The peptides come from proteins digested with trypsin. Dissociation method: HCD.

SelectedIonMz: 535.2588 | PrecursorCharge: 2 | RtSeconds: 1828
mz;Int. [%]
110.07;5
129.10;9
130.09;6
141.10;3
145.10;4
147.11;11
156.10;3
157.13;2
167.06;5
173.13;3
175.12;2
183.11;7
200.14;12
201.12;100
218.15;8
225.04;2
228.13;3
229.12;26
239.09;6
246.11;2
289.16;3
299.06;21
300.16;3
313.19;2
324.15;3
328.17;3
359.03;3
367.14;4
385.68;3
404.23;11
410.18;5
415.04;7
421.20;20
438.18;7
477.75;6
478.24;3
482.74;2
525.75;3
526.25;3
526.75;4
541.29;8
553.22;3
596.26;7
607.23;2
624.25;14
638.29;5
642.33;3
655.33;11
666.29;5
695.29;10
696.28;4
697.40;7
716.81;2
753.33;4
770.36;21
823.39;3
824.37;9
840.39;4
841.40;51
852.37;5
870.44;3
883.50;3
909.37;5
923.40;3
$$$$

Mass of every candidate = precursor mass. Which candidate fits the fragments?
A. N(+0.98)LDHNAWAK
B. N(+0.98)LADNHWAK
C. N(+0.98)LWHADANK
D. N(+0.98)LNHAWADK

Which one? B, N(+0.98)LADNHWAK. Matches (b and y ions) = 10 for A, 16 for B, 6 for C and 6 for D.

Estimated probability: 99%
Matched peaks: 110.07 imm. H, 129.10 y_1-H2O, 130.09 y_1-NH3, 147.11 y_1, 200.14 y_2-H2O, 201.12 a_2, 218.15 y_2, 229.12 b_2, 300.16 b_3, 324.15 internal HW, 328.17 y_5++, 367.14 internal DNH, 385.68 y_6++, 404.23 y_3, 421.20 y_7++, 438.18 internal ADNH, 477.75 y_8++, 526.25 parent-H2O++, 526.75 parent-H2O++ M+1, 541.29 y_4, 553.22 internal DNHW, 638.29 a_6, 655.33 y_5, 666.29 b_6, 753.33 y_6-NH3, 770.36 y_6, 823.39 y_7-H2O, 824.37 y_7-NH3, 841.40 y_7, 852.37 b_7, 923.40 b_8